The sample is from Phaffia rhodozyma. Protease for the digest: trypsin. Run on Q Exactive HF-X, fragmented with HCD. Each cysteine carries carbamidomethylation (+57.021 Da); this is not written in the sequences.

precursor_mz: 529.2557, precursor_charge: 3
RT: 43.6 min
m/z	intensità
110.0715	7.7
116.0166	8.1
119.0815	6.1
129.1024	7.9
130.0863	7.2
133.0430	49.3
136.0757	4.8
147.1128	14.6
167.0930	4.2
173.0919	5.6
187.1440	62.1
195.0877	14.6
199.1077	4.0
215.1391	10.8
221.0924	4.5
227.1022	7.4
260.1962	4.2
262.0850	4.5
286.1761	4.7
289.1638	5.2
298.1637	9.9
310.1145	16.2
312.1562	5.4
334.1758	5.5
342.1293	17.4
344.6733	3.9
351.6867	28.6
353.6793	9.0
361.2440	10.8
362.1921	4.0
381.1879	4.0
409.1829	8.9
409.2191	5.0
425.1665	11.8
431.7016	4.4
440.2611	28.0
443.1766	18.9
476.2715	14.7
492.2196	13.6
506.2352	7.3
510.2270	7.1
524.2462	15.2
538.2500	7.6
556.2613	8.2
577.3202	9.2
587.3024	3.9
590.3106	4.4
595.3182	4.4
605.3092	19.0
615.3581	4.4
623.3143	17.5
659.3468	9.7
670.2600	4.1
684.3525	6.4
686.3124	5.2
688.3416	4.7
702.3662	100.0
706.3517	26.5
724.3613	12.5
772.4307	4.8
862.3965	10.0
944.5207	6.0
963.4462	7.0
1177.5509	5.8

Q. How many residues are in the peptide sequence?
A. Its length is 14 residues.

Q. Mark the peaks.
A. {"147.1128": "y1 +K", "260.1962": "y2 +I", "361.2440": "y3 +T", "476.2715": "y4 +D", "605.3092": "y5 +E", "702.3662": "y6 +P", "351.6867": "y6++", "862.3965": "y7 +C", "431.7016": "y7++", "963.4462": "y8 +T", "686.3124": "y12++", "215.1391": "b2 +TI", "409.2191": "b4 +GH", "524.2462": "b5 +D", "623.3143": "b6 +V", "724.3613": "b7 +T", "129.1024": "y1-H2O", "130.0863": "y1-NH3", "587.3024": "y5-H2O", "684.3525": "y6-H2O", "506.2352": "b5-H2O", "706.3517": "b7-H2O", "353.6793": "b7-H2O++", "187.1440": "a2", "595.3182": "a6", "167.0930": "int(GH-CO)", "195.0877": "int(GH)", "199.1077": "int(PE-CO)", "227.1022": "int(PE)", "262.0850": "int(TC)", "310.1145": "int(GHD)", "342.1293": "int(PED)", "409.1829": "int(GHDV)", "443.1766": "int(PEDT)", "556.2613": "int(PEDTI)", "110.0715": "immonium H", "133.0430": "immonium C(cam)"}

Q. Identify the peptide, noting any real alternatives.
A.
  TIGHDVTCPEDTIK, probability 99%

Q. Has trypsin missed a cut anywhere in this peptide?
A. Zero.

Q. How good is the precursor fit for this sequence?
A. Using the theoretical m/z of 529.2557, one obtains an error of -0.1 ppm.

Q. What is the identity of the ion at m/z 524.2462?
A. The identity of the m/z 524.2462 peak is b5: the first 5 residues (TIGHD), charge 1+.

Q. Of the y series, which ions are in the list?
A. y1, y2, y3, y4, y5, y6, y7, y8 and y12.